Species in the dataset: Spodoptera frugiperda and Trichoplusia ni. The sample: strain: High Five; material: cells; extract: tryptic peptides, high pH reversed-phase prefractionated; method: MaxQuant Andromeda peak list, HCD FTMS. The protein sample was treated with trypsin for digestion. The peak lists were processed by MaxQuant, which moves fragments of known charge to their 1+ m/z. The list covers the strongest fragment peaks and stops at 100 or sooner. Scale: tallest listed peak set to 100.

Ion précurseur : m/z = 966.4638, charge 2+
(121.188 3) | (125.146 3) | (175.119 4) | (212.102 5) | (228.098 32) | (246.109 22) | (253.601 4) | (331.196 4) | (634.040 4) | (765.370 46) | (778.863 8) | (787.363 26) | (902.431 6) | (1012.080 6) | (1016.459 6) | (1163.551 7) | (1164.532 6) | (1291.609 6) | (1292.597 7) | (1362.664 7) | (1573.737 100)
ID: SSALPNAQFNHPMFSQR (99%)
Mass error: +1.2 ppm
Matched intensity: 88%
Backbone bonds with an ion: 9 of 16
Protein: Uncharacterized protein LOC113498982 isoform X1 (LOC113498982, A0A7E5W497)
Measured neutral mass: 1930.913 Da
Annotation: {"1573.737": "y13", "765.370": "y6", "228.098": "b3-18", "787.363": "y13^2+", "246.109": "b3", "778.863": "y13-17^2+", "1163.551": "y9", "1362.664": "y11", "1291.609": "y10", "902.431": "y7", "1016.459": "y8", "212.102": "int(PN)", "175.119": "y1"}